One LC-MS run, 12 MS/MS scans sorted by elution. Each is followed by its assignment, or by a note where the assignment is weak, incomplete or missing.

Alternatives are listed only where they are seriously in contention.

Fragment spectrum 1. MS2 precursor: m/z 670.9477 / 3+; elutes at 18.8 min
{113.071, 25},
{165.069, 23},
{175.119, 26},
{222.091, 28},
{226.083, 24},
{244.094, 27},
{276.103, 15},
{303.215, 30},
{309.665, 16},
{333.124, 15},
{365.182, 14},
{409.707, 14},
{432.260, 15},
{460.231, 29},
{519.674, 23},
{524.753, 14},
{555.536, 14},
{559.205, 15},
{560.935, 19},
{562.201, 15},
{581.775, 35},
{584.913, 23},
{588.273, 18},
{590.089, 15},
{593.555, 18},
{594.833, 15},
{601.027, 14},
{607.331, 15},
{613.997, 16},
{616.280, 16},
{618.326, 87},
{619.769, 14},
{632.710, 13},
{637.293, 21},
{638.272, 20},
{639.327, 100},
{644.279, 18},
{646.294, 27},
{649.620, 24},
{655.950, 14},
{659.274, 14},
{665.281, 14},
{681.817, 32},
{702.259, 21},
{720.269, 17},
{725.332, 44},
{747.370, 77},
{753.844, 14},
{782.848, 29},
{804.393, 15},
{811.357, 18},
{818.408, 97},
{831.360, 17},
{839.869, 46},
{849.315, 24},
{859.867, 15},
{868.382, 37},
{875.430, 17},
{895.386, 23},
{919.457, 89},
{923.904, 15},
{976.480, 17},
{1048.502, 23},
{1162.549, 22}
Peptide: [Carbamidomethyl]-M[Oxidation]QNDSAENETAEGEEKR - uncertain or M[Oxidation]QND[Carbamidomethyl]SAENETAEGEEKR - outside chance
Precursor neutral mass: 2009.821 Da
Explained peaks, taking the likeliest candidate: 818.41 y7, 919.46 y8, 618.33 y5, 747.37 y6, 839.87 y15^2+, 725.33 y13^2+, 581.78 y10^2+, 681.82 y12^2+, 303.22 y2, 460.23 y8^2+, 782.85 y14^2+, 244.09 internal EN, 646.29 y11^2+, 175.12 y1, 649.62 precursor-64^3+, 226.08 internal EN-18, 849.32 b7, 895.39 y16-17^2+, 1048.50 y9, 1162.55 y10, 702.26 b6-18, 637.29 y11-18^2+, 720.27 b6, 831.36 y15-17^2+, 309.67 y5^2+, 562.20 b4, 333.12 b2, 432.26 y3, 665.28 precursor-17^3+, 524.75 y9^2+, 409.71 y7^2+, 365.18 y6-18^2+

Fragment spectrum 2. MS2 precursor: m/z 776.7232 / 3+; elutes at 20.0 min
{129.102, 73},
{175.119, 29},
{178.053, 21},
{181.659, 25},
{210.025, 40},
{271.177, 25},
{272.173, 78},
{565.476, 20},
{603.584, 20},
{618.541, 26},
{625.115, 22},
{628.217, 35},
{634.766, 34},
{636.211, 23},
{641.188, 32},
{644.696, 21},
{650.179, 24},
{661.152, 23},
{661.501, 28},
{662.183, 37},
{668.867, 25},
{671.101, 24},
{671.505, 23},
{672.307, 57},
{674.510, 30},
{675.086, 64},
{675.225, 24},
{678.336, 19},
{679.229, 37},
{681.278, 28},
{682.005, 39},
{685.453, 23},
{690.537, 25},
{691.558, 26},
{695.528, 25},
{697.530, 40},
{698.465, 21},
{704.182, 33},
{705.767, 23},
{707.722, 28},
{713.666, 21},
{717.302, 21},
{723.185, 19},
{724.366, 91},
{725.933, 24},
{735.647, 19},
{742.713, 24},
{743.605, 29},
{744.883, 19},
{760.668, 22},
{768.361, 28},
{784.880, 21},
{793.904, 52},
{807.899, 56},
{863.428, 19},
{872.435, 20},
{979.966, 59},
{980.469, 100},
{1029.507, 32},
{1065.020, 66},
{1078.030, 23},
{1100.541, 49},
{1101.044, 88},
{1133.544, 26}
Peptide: no peptide assigned
Precursor neutral mass: 2327.148 Da

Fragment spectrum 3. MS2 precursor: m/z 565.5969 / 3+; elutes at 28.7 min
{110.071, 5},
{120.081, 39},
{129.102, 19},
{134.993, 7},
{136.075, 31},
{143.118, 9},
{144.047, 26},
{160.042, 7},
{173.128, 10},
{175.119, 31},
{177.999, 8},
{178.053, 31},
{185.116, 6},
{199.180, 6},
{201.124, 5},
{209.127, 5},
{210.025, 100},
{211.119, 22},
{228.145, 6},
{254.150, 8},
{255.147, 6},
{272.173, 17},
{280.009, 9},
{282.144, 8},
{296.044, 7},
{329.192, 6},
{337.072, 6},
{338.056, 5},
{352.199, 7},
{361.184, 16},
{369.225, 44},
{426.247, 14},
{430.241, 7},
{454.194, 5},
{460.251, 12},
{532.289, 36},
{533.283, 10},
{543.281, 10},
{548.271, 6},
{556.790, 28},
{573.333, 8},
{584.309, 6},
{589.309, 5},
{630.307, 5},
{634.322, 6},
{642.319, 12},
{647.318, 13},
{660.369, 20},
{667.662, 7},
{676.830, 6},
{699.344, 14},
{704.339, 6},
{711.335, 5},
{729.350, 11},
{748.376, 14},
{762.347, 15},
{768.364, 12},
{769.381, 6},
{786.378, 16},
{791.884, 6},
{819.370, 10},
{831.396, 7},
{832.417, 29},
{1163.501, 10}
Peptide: ARPTTD[Carbamidomethyl]SFDDYPPR - favoured
Precursor neutral mass: 1693.769 Da
Explained peaks: 369.23 y3, 120.08 imm. F, 532.29 y4, 136.08 imm. Y, 175.12 y1, 211.12 b2-17, 272.17 y2, 786.38 b7, 762.35 y6, 699.34 b6, 426.25 b4, 647.32 y5, 768.36 b7-18, 1163.50 b10, 352.20 y3-17, 185.12 y3^2+, 255.15 y2-17, 228.15 b2

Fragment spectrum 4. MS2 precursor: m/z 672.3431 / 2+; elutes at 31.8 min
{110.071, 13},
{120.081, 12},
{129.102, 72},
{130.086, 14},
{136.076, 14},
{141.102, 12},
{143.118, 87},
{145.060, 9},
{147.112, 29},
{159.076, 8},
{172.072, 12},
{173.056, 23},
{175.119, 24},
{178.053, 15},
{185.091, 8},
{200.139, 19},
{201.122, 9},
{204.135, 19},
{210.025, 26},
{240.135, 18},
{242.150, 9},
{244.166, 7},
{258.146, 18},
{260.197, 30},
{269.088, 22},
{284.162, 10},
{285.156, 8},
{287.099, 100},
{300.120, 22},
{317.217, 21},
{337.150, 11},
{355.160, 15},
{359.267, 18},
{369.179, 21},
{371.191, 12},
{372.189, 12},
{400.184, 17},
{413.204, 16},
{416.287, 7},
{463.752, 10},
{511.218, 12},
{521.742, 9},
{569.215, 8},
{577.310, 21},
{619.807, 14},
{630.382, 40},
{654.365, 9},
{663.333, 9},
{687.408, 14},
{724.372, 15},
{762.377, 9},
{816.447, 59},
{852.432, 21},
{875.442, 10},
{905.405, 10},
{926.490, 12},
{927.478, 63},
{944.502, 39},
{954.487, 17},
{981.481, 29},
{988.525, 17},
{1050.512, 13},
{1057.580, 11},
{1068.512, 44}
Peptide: DGNIQE[Carbamidomethyl]GDVVLK - uncertain or DGNIQEGD[Carbamidomethyl]VVLK - outside chance
Precursor neutral mass: 1342.672 Da
Explained peaks, taking the likeliest candidate: 287.10 b3, 129.10 y1-18, 927.48 y8-17, 816.45 y7, 630.38 y6, 944.50 y8, 260.20 y2, 147.11 y1, 173.06 b2, 269.09 b3-18, 577.31 y10-18^2+, 359.27 y3, 400.18 b4, 130.09 y1-17, 926.49 y8-18, 372.19 a4, 371.19 internal GDVV, 172.07 internal GN, 511.22 b5-17, 1057.58 y9, 463.75 y8-18^2+, 145.06 a2, 663.33 precursor-18^2+, 242.15 internal IQ, 285.16 internal GNI

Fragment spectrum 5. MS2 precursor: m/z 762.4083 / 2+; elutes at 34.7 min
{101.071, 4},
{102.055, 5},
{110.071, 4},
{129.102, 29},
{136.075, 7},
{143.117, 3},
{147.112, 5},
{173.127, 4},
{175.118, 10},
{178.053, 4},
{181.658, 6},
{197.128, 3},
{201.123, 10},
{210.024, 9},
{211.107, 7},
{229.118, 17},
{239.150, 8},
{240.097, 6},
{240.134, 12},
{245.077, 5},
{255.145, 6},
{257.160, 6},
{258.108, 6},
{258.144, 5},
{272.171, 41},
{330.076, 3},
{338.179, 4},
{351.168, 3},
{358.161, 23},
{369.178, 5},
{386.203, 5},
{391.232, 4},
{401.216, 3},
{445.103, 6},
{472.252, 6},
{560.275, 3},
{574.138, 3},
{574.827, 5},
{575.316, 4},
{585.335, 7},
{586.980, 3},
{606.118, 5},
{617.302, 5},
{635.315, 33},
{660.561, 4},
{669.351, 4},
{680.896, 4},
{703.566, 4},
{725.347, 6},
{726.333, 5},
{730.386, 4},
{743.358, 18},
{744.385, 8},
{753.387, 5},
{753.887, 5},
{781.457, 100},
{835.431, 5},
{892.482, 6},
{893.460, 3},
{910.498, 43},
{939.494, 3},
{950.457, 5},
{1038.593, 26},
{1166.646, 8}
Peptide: [Formyl]-SLEQKEPVLAEPR - probable
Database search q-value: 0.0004
Precursor neutral mass: 1522.802 Da
Explained peaks: 781.46 y7, 910.50 y8, 272.17 y2, 1038.59 y9, 358.16 b3, 743.36 b6, 229.12 b2, 240.13 internal KE-18, 201.12 a2, 175.12 y1, 1166.65 y10, 585.34 y5, 211.11 b2-18, 240.10 internal EQ-18, 255.15 y2-17, 472.25 y4, 258.11 internal EQ, 257.16 internal QK, 725.35 b6-18, 892.48 y8-18, 753.89 precursor-17^2+, 726.33 b6-17, 386.20 internal EQK, 102.06 imm. E, 574.83 y10-18^2+, 258.14 internal KE, 101.07 imm. Q, 391.23 y7^2+, 575.32 y10-17^2+, 401.22 y3, 197.13 internal PV

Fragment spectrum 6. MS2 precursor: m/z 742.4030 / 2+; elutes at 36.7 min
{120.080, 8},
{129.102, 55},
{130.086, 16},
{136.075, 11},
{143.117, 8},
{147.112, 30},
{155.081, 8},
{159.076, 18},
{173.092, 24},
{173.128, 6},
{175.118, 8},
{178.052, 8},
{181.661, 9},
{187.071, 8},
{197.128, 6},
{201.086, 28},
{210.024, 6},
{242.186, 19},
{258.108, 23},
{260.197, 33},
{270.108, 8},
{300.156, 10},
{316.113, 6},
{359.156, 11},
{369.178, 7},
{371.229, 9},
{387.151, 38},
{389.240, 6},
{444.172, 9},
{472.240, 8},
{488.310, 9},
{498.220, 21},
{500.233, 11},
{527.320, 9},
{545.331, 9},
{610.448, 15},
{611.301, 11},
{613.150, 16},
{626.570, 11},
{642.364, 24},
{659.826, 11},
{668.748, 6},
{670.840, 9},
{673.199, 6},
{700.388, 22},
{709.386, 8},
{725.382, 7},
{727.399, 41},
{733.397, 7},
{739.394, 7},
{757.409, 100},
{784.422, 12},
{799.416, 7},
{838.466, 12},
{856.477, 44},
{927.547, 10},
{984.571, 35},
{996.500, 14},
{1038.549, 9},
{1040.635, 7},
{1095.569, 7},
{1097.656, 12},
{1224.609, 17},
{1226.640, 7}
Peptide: AEGEIKVPD[Carbamidomethyl]VELK - favoured
Precursor neutral mass: 1482.791 Da
Explained peaks: 757.41 y6, 129.10 y1-18, 856.48 y7, 727.40 b7, 387.15 b4, 984.57 y8, 260.20 y2, 147.11 y1, 201.09 b2, 173.09 a2, 642.36 y11^2+, 258.11 b3, 498.22 internal PD[Carbamidomethyl]VE, 242.19 y2-18, 159.08 internal EG-28, 1224.61 b11, 130.09 y1-17, 996.50 b9, 1097.66 y9, 838.47 y7-18, 500.23 b5, 611.30 b6-17, 359.16 a4, 300.16 internal GEI, 371.23 y3-18, 488.31 y4, 187.07 internal EG, 709.39 b7-18, 472.24 a5, 270.11 internal PD[Carbamidomethyl], 369.18 internal VPD[Carbamidomethyl], 733.40 precursor-18^2+, 1095.57 b10, 739.39 y6-18, 316.11 internal EGE, 389.24 y3, 197.13 internal VP

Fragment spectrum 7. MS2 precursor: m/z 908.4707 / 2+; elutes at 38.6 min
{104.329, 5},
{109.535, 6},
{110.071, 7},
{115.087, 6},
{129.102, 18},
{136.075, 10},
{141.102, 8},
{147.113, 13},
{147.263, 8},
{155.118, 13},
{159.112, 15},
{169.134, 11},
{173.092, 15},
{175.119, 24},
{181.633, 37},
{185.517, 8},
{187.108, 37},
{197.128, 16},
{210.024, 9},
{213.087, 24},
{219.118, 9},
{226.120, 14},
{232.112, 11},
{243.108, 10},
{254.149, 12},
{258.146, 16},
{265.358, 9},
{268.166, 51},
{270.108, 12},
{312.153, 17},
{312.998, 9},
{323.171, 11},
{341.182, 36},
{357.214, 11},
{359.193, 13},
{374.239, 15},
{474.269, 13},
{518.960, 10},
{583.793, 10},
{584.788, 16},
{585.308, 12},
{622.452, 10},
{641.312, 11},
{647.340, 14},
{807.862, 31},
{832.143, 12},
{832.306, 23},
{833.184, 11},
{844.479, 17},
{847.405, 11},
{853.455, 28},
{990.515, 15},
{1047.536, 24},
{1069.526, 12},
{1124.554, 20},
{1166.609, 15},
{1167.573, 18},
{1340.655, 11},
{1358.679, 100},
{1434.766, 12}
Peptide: VSVATPDVSLEASE[Carbamidomethyl]GAVK - outside chance
Precursor neutral mass: 1814.927 Da
Explained peaks: 1358.68 y13, 268.17 b3-18, 187.11 b2, 1047.54 y10, 129.10 y1-18, 312.15 internal PDV, 258.15 internal SVA, 159.11 a2, 374.24 y4, 647.34 y6, 359.19 internal SVAT, 147.11 y1, 1340.66 y13-18, 641.31 internal PDVSLE, 847.41 y8, 357.21 b4

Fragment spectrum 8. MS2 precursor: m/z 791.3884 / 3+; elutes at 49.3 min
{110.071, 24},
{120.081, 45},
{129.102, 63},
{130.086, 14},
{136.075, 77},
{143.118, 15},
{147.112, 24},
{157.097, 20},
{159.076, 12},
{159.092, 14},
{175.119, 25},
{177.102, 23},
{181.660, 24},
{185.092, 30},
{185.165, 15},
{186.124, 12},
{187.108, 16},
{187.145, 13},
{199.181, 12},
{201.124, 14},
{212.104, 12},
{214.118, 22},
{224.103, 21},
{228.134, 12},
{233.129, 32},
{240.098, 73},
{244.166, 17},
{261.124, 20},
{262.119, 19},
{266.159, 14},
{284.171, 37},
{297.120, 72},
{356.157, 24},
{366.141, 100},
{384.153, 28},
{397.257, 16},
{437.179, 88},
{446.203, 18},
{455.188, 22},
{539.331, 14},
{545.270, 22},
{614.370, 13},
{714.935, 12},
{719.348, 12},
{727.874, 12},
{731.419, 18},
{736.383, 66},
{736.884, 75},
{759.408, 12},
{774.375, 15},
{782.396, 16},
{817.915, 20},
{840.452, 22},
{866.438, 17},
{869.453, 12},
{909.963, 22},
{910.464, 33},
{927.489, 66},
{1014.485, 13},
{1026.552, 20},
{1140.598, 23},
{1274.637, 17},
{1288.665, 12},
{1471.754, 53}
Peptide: [Formyl]-GGPGSAVSPYPSFNVSSDVAALHK - probable
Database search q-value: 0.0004
Precursor neutral mass: 2371.143 Da
Explained peaks: 366.14 b5-18, 437.18 b6-18, 136.08 imm. Y, 736.88 y14^2+ isotope, 240.10 b3, 297.12 b4, 736.38 y14^2+, 927.49 y9, 129.10 y1-18, 1471.75 y14, 120.08 imm. F, 284.17 y2, 910.46 y9-17, 233.13 internal PY-28, 185.09 internal SP, 384.15 b5, 110.07 imm. H, 356.16 a5, 147.11 y1, 1140.60 y11, 214.12 internal NV, 840.45 y8, 909.96 y17^2+, 545.27 internal PSFNV, 455.19 b6, 157.10 internal SP-28, 261.12 internal PY, 817.92 y15^2+, 1026.55 y10, 262.12 internal FN, 446.20 internal PSFN, 866.44 y16^2+, 187.11 internal VS, 397.26 y3, 266.16 y2-18, 539.33 y5, 130.09 y1-17, 212.10 a3, 727.87 y14-17^2+, 159.08 internal SA, 186.12 internal NV-28

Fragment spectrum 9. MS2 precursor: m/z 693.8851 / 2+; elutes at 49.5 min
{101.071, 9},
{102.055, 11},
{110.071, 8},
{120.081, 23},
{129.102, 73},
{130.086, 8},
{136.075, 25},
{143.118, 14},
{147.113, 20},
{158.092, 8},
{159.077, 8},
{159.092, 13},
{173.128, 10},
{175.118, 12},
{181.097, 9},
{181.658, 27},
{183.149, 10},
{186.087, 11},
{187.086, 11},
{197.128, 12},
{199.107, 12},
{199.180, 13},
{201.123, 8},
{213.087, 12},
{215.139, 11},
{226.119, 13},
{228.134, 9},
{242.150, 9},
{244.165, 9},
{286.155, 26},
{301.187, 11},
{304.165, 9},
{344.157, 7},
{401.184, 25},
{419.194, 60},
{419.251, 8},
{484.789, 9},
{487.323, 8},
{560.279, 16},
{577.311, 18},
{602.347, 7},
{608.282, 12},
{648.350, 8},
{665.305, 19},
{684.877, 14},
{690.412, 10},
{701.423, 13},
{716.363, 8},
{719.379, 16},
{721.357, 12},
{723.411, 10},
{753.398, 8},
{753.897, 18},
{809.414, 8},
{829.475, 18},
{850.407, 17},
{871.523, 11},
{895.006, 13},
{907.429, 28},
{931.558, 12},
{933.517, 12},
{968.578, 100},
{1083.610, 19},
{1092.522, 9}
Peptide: [Formyl]-FKDPGLVDQLVK - favoured or FK[Formyl]DPGLVDQLVK - outside chance
Precursor neutral mass: 1385.756 Da
Explained peaks, taking the likeliest candidate: 968.58 y9, 129.10 y1-18, 419.19 b3, 286.16 b2-18, 401.18 b3-18, 120.08 imm. F, 147.11 y1, 1083.61 y10, 684.88 precursor-18^2+, 701.42 y6, 871.52 y8, 484.79 y9^2+, 101.07 imm. Q, 304.17 b2, 487.32 y4, 130.09 y1-17, 602.35 y5

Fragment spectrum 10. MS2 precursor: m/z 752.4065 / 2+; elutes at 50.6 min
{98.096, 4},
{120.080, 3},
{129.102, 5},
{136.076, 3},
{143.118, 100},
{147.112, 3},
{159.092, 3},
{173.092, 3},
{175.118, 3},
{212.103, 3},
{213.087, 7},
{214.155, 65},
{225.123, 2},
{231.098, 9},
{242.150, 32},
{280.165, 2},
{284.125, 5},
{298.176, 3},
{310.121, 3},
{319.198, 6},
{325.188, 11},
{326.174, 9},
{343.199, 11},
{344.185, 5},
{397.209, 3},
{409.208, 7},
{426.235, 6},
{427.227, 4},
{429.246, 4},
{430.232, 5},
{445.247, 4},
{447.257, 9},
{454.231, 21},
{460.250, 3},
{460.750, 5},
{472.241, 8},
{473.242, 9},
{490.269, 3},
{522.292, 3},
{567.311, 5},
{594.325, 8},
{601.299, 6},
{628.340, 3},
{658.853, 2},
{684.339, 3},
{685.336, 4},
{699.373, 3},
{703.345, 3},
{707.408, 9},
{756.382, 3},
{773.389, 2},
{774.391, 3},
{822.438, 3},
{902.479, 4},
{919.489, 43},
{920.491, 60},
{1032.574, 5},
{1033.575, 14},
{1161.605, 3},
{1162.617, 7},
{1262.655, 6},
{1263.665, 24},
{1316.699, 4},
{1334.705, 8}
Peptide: [Carbamidomethyl]-LATELPDLFQTAK - uncertain
Precursor neutral mass: 1502.798 Da
Explained peaks: 143.12 a1, 214.16 a2, 919.49 y8, 242.15 b2, 454.23 b4-18, 325.19 b3-18, 343.20 b3, 326.17 internal LPD, 473.24 internal PDLF, 707.41 y6, 231.10 internal TE, 447.26 y4, 594.33 y5, 472.24 b4, 213.09 internal PD, 601.30 internal PDLFQ, 319.20 y3, 1262.66 y11, 567.31 b5-18, 430.23 y4-17, 1032.57 y9, 129.10 y1-18, 429.25 y4-18, 822.44 y7, 173.09 internal AT, 120.08 imm. F, 460.25 y8^2+, 147.11 y1, 490.27 internal LFQT

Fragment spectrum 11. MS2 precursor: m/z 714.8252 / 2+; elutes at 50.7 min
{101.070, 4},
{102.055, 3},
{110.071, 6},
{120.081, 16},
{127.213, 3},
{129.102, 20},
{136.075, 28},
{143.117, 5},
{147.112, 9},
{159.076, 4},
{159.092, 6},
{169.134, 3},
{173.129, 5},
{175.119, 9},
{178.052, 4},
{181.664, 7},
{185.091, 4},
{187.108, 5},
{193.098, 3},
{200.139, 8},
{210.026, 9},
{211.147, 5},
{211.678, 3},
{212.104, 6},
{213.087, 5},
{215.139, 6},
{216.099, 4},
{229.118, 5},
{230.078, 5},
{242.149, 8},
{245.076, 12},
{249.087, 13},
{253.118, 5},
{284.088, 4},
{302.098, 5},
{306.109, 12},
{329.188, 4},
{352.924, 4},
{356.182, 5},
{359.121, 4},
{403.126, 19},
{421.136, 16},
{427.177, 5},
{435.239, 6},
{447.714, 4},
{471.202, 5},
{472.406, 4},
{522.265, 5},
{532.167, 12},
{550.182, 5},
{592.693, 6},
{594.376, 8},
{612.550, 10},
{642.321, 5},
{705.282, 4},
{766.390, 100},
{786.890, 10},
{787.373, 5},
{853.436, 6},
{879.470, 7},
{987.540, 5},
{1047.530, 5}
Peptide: [Formyl]-YGGDEIPFSPYR - probable
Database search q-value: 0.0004
Precursor neutral mass: 1427.636 Da
Explained peaks: 766.39 y6, 136.08 imm. Y, 403.13 b4-18, 421.14 b4, 120.08 imm. F, 249.09 b2, 532.17 b5-18, 306.11 b3, 245.08 internal DE, 175.12 y1, 879.47 y7, 435.24 y3, 522.27 y4, 230.08 internal GGD, 550.18 b5, 302.10 internal GDE, 284.09 internal GDE-18, 359.12 internal GGDE, 185.09 internal SP, 102.06 imm. E

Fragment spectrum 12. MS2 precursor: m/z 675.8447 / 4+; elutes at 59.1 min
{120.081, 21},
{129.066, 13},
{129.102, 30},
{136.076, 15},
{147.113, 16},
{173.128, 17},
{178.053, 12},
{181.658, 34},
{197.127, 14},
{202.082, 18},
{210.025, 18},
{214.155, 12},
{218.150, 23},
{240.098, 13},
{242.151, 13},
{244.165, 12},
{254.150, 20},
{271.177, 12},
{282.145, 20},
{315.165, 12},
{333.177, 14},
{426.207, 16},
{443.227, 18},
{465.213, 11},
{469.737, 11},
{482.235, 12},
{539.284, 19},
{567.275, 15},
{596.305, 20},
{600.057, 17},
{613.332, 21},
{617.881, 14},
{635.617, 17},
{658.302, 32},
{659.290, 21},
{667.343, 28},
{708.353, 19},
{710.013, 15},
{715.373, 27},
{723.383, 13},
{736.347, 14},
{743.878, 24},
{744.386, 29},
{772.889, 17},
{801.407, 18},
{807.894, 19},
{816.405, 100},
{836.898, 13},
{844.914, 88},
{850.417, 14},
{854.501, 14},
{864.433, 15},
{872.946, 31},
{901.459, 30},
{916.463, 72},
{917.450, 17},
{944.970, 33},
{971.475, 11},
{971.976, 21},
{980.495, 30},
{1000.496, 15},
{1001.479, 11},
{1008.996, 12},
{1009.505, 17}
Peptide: [Carbamidomethyl]-QISNLQQSISDAEQRGENALKDAK - favoured
Precursor neutral mass: 2699.350 Da
Explained peaks: 816.41 y15^2+, 916.46 y17^2+, 872.95 y16^2+, 129.10 y1-18, 980.50 y18^2+, 715.37 y13^2+, 218.15 y2, 613.33 b5, 971.98 y18-17^2+, 596.31 b5-17, 282.15 b2-17, 807.89 y15-17^2+, 443.23 internal SNLQ, 801.41 y22^3+, 772.89 y14^2+, 147.11 y1, 864.43 y16-17^2+, 333.18 y3, 723.38 b6-18, 271.18 a2, 482.24 b4-18, 315.17 y3-18, 971.48 b17^2+

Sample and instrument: Sample from Mus musculus. Sample details: material: keratinocytes; genotype: Cre-inducible TurboID-MAP3K1 transgenic. The proteins were cleaved with trypsin. Mass spectrometer: Orbitrap Eclipse. Fragmentation method: HCD.